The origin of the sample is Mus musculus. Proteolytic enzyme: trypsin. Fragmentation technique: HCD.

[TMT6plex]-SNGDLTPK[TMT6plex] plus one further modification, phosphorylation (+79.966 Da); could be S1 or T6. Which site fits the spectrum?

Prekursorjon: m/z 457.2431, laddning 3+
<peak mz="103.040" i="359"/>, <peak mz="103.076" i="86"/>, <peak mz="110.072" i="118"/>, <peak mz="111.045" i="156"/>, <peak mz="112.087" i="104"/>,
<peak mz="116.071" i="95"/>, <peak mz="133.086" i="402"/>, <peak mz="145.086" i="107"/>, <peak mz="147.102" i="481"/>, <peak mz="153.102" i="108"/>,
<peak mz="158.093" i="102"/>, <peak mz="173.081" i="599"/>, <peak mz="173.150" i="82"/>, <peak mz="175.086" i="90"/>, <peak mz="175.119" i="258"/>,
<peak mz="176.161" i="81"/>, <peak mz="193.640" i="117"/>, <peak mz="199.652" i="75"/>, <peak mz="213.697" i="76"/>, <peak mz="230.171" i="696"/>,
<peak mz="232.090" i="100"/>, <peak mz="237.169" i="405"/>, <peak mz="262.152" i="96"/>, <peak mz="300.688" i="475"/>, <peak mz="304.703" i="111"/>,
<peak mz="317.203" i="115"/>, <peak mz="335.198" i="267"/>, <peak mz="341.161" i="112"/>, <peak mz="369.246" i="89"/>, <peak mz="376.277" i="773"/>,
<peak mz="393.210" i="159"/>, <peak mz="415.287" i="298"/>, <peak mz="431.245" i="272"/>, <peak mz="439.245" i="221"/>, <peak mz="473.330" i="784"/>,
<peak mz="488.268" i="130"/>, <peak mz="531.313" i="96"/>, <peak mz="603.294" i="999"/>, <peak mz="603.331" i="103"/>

The site of modification is T6; the peptide is [TMT6plex]-SNGDLT[Phospho]PK[TMT6plex]. When tested against b2 at 431.245, b3 at 488.268 and b4 at 603.294, the placement at T6 holds and the placement at S1 does not.

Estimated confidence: secure, 99%
Ion assignments:
230.171 → tag ion
237.169 → y2(2+)
317.203 → b1
376.277 → y1
431.245 → b2
473.330 → y2
488.268 → b3
603.294 → b4